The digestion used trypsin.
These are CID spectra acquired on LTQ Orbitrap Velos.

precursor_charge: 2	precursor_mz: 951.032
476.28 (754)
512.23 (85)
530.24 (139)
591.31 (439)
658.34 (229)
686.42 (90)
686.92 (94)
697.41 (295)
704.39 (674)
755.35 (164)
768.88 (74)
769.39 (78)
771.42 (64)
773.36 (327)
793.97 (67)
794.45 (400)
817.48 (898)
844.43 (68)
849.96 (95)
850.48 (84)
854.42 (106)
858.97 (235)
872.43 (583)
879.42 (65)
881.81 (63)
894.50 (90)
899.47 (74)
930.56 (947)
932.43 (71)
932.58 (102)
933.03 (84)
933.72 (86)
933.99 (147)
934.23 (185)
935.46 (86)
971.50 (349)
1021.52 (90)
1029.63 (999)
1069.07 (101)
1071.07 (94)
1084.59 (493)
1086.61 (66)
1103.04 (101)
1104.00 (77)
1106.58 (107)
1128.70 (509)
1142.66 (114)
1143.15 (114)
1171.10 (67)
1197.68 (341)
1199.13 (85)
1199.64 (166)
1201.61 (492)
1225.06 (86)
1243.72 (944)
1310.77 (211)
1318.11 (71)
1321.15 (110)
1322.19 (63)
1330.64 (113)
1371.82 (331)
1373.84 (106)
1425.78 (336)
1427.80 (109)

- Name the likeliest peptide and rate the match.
  LAESQ(deam)KDVVILLDSITR, 0.95

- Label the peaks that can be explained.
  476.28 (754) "y_4"
512.23 (85) "b_5-H2O"
530.24 (139) "b_5"
591.31 (439) "y_5"
658.34 (229) "b_6"
686.42 (90) "y_12++"
686.92 (94) "y_12++ isotope"
697.41 (295) "?"
704.39 (674) "y_6"
755.35 (164) "b_7-H2O"
768.88 (74) "?"
769.39 (78) "?"
771.42 (64) "?"
773.36 (327) "b_7"
793.97 (67) "?"
794.45 (400) "y_14++"
817.48 (898) "y_7"
844.43 (68) "?"
849.96 (95) "y_15-H2O++"
850.48 (84) "?"
854.42 (106) "b_8-H2O"
858.97 (235) "y_15++"
872.43 (583) "b_8"
879.42 (65) "?"
881.81 (63) "?"
894.50 (90) "y_16++"
899.47 (74) "?"
930.56 (947) "y_8"
932.43 (71) "?"
932.58 (102) "?"
933.03 (84) "?"
933.72 (86) "?"
933.99 (147) "?"
934.23 (185) "?"
935.46 (86) "?"
971.50 (349) "b_9"
1021.52 (90) "?"
1029.63 (999) "y_9"
1069.07 (101) "?"
1071.07 (94) "?"
1084.59 (493) "b_10"
1086.61 (66) "?"
1103.04 (101) "?"
1104.00 (77) "?"
1106.58 (107) "?"
1128.70 (509) "y_10"
1142.66 (114) "?"
1143.15 (114) "?"
1171.10 (67) "?"
1197.68 (341) "b_11"
1199.13 (85) "?"
1199.64 (166) "?"
1201.61 (492) "?"
1225.06 (86) "?"
1243.72 (944) "y_11"
1310.77 (211) "b_12"
1318.11 (71) "?"
1321.15 (110) "?"
1322.19 (63) "?"
1330.64 (113) "?"
1371.82 (331) "y_12"
1373.84 (106) "?"
1425.78 (336) "b_13"
1427.80 (109) "?"

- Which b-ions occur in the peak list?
  b5, b6, b7, b8, b9, b10, b11, b12 and b13.

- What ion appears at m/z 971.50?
  Ion b_9 is the peak at m/z 971.50: the first 9 residues (LAESQKDVV), charge 1+.